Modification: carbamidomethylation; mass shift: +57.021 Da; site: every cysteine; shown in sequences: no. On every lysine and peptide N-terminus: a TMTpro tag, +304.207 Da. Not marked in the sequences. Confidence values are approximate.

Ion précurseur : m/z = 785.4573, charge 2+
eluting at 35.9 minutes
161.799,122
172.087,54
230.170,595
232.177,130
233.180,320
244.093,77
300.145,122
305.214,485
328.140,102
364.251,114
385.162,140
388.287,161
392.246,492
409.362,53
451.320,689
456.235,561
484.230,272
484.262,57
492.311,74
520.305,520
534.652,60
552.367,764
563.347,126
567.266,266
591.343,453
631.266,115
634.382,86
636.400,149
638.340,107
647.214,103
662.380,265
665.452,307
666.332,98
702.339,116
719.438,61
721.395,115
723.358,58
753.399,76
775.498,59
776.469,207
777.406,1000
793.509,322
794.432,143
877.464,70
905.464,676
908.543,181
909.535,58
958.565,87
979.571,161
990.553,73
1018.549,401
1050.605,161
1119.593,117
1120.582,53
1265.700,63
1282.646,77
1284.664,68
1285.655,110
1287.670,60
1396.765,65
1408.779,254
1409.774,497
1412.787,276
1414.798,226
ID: SQAADQITK - 99%
Mods: only the fixed ones
Formula: C55[13C]14H118N14[15N]4O22
Precursor mass error: -1.2 ppm
Bond coverage: 8 of 8
Protein: Succinate--CoA ligase [GDP-forming] subunit beta, mitochondrial (SUCLG2, Q96I99)
Taxon: Homo sapiens
Precursor neutral mass: 1568.900 Da
Order not fixed by the main ion series: none
Peak identities: 451.320 (y_1); 552.367 (y_2); 665.452 (y_3); 793.509 (y_4); 908.543 (y_5); 979.571 (y_6); 1050.605 (y_7); 392.246 (b_1); 520.305 (b_2); 591.343 (b_3); 662.380 (b_4); 777.406 (b_5); 905.464 (b_6); 1018.549 (b_7); 1119.593 (b_8); 775.498 (y_4-H2O); 364.251 (a_1); 492.311 (a_2); 563.347 (a_3); 634.382 (a_4); 877.464 (a_6); 990.553 (a_7); 244.093 (internal DQ); 305.214 (cleaved tag)

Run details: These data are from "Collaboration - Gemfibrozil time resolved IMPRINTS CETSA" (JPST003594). Biological source: Homo sapiens. The sample: strain: PC3; fraction: 8. Protein cleavage by trypsin. Note that the data were acquired on Q Exactive with HCD fragmentation.